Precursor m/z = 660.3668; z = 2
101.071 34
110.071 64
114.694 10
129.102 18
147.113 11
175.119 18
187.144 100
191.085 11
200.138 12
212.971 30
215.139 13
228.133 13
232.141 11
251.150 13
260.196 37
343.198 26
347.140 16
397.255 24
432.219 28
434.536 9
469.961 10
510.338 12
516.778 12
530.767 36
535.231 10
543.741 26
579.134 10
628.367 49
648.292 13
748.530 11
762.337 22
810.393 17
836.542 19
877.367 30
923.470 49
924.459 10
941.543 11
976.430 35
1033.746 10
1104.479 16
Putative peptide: M(+15.99)AQHNVLLHLK, 99%
Mods: oxidation on M1
Formula: C58H98N18O15S
Error: +0.8 ppm
Protein match: Endoribonuclease LACTB2 (LACTB2, Q1LZ83)
Location: 256-266
Species: Bos taurus
Neutral mass: 1318.719 Da
Residues the ladder does not order: M1-Q3, N5-L7
Ions assigned: 147.11 (y1) | 260.20 (y2) | 397.26 (y3) | 510.34 (y4) | 836.54 (y7) | 347.14 (b3) | 810.39 (b7) | 923.47 (b8) | 530.77 (b9^2+) | 129.10 (y1-H2O) | 191.09 (a2) | 628.37 (precursor-CH4SO^2+) | 101.07 (imm Q) | 110.07 (imm H)
Another precursor seems to contribute: TIQVDNTDAEGR, 2+, precursor 659.81. Ions: 175.12 (y1) | 215.14 (b2) | 232.14 (y2) | 343.20 (b3) | 432.22 (y4) | 648.29 (y6) | 762.34 (y7) | 877.37 (y8) | 976.43 (y9)

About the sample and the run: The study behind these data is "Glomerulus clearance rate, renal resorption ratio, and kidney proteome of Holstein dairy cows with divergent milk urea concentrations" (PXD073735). Biological source: Bos taurus. The sample: strain: German Holstein; material: kidney cortex and medulla; medium: total mixed ration, 15% crude protein. Enzyme used for proteolysis: trypsin. Spectra from Q Exactive HF.